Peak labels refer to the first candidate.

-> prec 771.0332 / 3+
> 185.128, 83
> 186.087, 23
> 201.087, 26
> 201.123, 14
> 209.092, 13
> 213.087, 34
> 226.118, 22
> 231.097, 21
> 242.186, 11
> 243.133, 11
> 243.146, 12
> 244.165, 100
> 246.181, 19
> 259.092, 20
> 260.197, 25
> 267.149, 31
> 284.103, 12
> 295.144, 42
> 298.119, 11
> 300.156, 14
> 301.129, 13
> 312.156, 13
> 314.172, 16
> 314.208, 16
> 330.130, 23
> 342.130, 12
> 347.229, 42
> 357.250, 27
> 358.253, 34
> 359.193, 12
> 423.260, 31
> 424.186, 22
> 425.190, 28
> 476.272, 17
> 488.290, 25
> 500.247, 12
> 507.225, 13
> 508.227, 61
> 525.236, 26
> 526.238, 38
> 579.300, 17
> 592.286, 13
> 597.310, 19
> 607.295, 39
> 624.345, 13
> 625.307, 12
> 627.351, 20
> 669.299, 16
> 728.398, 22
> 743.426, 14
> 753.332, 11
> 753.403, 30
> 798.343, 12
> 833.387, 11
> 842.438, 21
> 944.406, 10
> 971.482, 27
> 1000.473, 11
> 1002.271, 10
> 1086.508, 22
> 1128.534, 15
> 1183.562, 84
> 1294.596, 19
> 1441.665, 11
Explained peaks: 260.20 -> y2, 423.26 -> y3, 627.35 -> y5, 728.40 -> y6, 842.44 -> y7, 971.48 -> y8, 1086.51 -> y9, 1183.56 -> y10, 592.29 -> y10(2+), 185.13 -> b2, 314.17 -> b3, 1000.47 -> b8, 1128.53 -> b9, 242.19 -> y2-H2O, 1294.60 -> y11-NH3, 833.39 -> y14-NH3(2+), 330.13 -> int(AEE), 342.13 -> int(PDE), 500.25 -> int(NKEQ)
Candidates, best first:
1. LAEEWNKEQPDENTGFYLK (very strong)
Mods: none
Molecular formula: C104H151N25O35
Calculated mass: 2310.0804 Da
Precursor mass error: -1.2 ppm
Share of listed intensity explained: 32%
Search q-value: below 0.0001
Source protein: DNA-directed DNA polymerase (CT2284, Q8KA84)
Observed mass: 2310.078 Da
Order not shown by the fragments: L1-A2, E4-E8, G15-F16, L18-K19

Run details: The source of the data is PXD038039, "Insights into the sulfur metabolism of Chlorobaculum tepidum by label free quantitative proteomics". This one is from Chlorobaculum tepidum TLS. Recorded for this sample: material: whole cell lysate; time: 20 hours post incubation. Peptides were generated by digestion with trypsin. The fragmentation method was HCD.